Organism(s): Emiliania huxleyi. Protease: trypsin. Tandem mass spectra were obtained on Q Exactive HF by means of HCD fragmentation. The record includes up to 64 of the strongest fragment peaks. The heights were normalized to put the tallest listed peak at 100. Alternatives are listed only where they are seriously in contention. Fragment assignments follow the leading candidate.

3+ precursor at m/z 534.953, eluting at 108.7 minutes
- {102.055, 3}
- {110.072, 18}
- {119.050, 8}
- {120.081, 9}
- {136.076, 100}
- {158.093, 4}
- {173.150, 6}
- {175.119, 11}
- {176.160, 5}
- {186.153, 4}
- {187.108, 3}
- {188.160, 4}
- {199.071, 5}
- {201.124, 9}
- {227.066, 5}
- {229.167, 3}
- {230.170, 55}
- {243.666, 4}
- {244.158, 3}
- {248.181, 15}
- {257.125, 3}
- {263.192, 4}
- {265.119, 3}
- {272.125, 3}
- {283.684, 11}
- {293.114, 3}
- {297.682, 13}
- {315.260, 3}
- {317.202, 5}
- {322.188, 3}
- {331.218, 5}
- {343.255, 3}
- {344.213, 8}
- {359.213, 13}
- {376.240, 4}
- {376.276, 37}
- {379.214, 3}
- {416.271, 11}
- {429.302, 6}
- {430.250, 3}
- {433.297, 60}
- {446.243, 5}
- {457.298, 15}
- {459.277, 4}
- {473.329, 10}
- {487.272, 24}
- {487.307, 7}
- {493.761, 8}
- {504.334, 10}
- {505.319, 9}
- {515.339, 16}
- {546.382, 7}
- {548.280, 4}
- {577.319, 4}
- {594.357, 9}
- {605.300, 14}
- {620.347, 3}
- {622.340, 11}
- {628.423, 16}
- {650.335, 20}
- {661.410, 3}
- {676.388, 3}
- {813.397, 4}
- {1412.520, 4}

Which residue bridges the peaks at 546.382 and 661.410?
The residue matching the gap of 115.028 is aspartate (D), residue mass 115.027.

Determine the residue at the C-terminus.
Lysine, i.e. K.

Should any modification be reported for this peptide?
Yes, this peptide has a TMT 6/10/11-plex tag on the N-terminus and a TMT 6/10/11-plex tag on K9.

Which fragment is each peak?
376.28	y1
433.30	y2
546.38	y3
661.41	y4
359.21	b1
487.27	b2
650.34	b3
813.40	b4
416.27	y2-17
331.22	a1
459.28	a2
622.34	a3
265.12	int. YE-28
293.11	int. YE
102.06	imm(E)
136.08	imm(Y)
230.17	intact tag

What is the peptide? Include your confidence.
  (tmt)-EQYYEDLGK(tmt), probability 0.99

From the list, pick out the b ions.
b1, b2, b3 and b4.

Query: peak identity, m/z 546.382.
The annotation at m/z 546.382 is y3, which stands for the last 3 residues (LGK), charge 1+.

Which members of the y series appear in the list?
y1, y2, y3 and y4.

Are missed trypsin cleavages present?
None present.